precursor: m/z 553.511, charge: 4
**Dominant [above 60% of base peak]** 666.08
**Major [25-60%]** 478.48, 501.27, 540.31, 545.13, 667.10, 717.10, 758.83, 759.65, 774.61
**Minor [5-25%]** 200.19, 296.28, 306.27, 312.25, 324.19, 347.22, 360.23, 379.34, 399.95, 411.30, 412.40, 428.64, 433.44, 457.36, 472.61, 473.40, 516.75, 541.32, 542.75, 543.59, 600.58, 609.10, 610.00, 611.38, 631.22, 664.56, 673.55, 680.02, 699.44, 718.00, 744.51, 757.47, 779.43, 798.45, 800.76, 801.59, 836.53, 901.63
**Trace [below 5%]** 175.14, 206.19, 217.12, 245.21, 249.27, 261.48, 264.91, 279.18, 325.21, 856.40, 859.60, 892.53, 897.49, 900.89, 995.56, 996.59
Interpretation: (carb)-RFPGYDSESKEFNAEVHR - likely
Precursor neutral mass: 2210.015 Da
What each peak is: 717.10 (y12^2+) | 540.31 (y4) | 501.27 (b4) | 774.61 (y13^2+) | 478.48 (y12^3+) | 609.10 (y10^2+) | 411.30 (y3) | 664.56 (y11-H2O^2+ or b5) | 779.43 (b6) | 673.55 (y11^2+) | 516.75 (y13^3+) | 800.76 (b13^2+) | 312.25 (y2) | 611.38 (y5) | 541.32 (y4 isotope) | 347.22 (b2) | 680.02 (b17^3+) | 836.53 (b14^2+) | 412.40 (y3 isotope) | 200.19 (b1) | 306.27 (y5^2+) | 900.89 (b15^2+) | 175.14 (y1) | 995.56 (b8) | 206.19 (y3^2+) | 996.59 (b8 isotope)

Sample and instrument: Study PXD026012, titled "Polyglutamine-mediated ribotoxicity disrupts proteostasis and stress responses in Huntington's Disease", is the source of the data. Organisms in this study: Homo sapiens and Mus musculus. Sample conditions: method: CID, ion trap MS/MS peak list (MaxQuant). Cleavage enzyme: trypsin. Fragment tolerance: 0.5 m/z.